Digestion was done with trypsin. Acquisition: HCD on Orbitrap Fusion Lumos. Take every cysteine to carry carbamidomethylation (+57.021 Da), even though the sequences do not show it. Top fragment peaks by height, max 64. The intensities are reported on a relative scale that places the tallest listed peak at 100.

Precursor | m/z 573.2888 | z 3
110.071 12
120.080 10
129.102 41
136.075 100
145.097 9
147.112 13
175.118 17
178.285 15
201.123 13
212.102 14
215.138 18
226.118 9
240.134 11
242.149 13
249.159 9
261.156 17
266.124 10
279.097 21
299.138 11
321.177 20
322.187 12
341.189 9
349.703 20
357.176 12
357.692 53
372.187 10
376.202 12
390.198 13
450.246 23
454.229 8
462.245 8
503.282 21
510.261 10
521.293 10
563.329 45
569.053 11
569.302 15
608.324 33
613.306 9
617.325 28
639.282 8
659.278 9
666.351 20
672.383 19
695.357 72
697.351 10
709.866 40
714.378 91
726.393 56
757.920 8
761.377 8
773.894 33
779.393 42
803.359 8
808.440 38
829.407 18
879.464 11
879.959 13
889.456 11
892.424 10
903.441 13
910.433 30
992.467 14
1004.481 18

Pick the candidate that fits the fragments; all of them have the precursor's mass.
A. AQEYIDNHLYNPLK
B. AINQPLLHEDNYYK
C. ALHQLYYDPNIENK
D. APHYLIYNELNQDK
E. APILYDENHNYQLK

The peptide is ALHQLYYDPNIENK (C). Compare the matched b and y ions: 2 for A, 1 for B, 15 for C, 3 for D and 1 for E.

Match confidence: 99%
Assigned peaks: 110.071 -> immonium H; 129.102 -> y1-H2O; 136.075 -> immonium Y; 147.112 -> y1; 212.102 -> internal PN; 242.149 -> internal QL; 261.156 -> y2; 266.124 -> internal HQ; 279.097 -> internal YD; 322.187 -> b3; 357.176 -> internal NIE; 357.692 -> y6(2+); 372.187 -> y3-H2O; 390.198 -> y3; 450.246 -> b4; 454.229 -> internal PNIE; 503.282 -> y4; 563.329 -> b5; 617.325 -> y5; 697.351 -> y6-NH3; 714.378 -> y6; 726.393 -> b6; 829.407 -> y7; 889.456 -> b7; 992.467 -> y8; 1004.481 -> b8